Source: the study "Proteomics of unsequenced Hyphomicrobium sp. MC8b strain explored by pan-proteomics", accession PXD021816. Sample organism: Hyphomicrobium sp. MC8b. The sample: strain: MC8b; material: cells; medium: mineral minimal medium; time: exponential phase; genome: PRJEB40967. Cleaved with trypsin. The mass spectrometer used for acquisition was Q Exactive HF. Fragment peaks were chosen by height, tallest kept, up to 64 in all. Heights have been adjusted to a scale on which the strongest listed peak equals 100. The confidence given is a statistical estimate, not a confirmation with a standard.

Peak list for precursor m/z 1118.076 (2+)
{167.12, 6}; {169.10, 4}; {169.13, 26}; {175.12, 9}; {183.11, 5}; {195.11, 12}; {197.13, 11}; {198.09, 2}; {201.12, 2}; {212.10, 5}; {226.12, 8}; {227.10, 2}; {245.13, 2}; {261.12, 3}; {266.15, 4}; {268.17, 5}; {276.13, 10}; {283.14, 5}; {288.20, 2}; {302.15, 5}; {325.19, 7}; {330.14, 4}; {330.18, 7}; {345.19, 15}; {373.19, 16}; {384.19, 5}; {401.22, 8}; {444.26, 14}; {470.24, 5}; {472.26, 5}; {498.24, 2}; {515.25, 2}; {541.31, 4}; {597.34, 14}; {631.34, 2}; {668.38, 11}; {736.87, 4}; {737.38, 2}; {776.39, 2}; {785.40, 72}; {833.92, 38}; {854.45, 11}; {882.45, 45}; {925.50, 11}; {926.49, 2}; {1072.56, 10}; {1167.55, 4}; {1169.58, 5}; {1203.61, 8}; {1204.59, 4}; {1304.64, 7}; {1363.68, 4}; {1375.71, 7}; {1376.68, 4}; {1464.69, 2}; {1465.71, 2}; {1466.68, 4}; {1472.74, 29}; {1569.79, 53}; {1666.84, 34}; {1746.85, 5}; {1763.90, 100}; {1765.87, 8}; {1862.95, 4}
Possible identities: {"AGFPVPPPPATMFAWAPVPER": "99%"}
PTMs: none
Intensity explained: 86%
Bond coverage: 16 of 20
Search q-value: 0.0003
From protein: Aminotransferase (SAMN04488557_1553, A0A1I7NC95)
Protein positions: 312-332
Neutral mass: 2234.137 Da
Residues the ladder does not order: A1-F3, P17-V18, P19-E20
Marked peaks: 175.12 [y1]; 401.22 [y3]; 597.34 [y5]; 668.38 [y6]; 854.45 [y7]; 925.50 [y8]; 1072.56 [y9]; 1203.61 [y10]; 1304.64 [y11]; 1375.71 [y12]; 1472.74 [y13]; 736.87 [y13++]; 1569.79 [y14]; 785.40 [y14++]; 1666.84 [y15]; 833.92 [y15++]; 1763.90 [y16]; 882.45 [y16++]; 1862.95 [y17]; 276.13 [b3]; 373.19 [b4]; 472.26 [b5]; 384.19 [y3-NH3]; 776.39 [y14-H2O++]; 1746.85 [y16-NH3]; 1363.68 [b14-H2O]; 345.19 [a4]; 444.26 [a5]; 167.12 [internal PP-CO]; 169.10 [internal PA]; 169.13 [internal PV-CO]; 195.11 [internal PP]; 197.13 [internal PV]; 227.10 [internal PE]; 245.13 [internal FP]; 266.15 [internal PPA]; 268.17 [internal APV]; 302.15 [internal GFP]; 498.24 [internal PPATM]